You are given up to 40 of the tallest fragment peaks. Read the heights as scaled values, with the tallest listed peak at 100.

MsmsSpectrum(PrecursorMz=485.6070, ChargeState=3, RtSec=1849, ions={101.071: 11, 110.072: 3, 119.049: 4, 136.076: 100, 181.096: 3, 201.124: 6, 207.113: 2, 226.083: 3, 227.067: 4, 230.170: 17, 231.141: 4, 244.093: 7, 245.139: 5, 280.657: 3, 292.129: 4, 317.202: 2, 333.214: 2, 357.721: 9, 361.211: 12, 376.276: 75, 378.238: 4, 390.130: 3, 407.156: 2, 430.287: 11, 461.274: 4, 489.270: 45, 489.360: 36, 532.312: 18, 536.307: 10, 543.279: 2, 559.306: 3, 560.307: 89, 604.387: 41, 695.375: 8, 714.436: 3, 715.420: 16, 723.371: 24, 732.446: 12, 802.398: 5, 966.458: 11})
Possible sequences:
1) (tmt)-MQAYQDIK(tmt): near certain
Precursor mass error: -0.9 ppm; Explained intensity: 88%; Bonds covered: 7 of 7; Source protein: Neuronal membrane glycoprotein M6-b (Gpm6b, P35803); Neutral mass: 1453.799 Da
Marked peaks:
101.07	imm(Q)
136.08	imm(Y)
230.17	tag ion
244.09	internal-QD
292.13	internal-YQ
333.21	a1
357.72	y4-H2O++
361.21	b1
376.28	y1
407.16	internal-YQD
461.27	a2
489.27	b2
489.36	y2
532.31	a3
543.28	b3-NH3
560.31	b3
604.39	y3
695.38	a4
714.44	y4-H2O
715.42	y4-NH3
723.37	b4
732.45	y4
966.46	b6

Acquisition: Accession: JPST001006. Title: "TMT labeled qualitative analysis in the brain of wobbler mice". Taxonomy: Mus musculus. The study compares brain proteomes of wobbler mice, a model of amyotrophic lateral sclerosis (ALS), with wild-type littermates. Samples were TMT-labelled, pooled and fractionated at high pH; each run is one fraction of the pooled mixture. Cleavage enzyme: trypsin. The measurements were made on Q Exactive.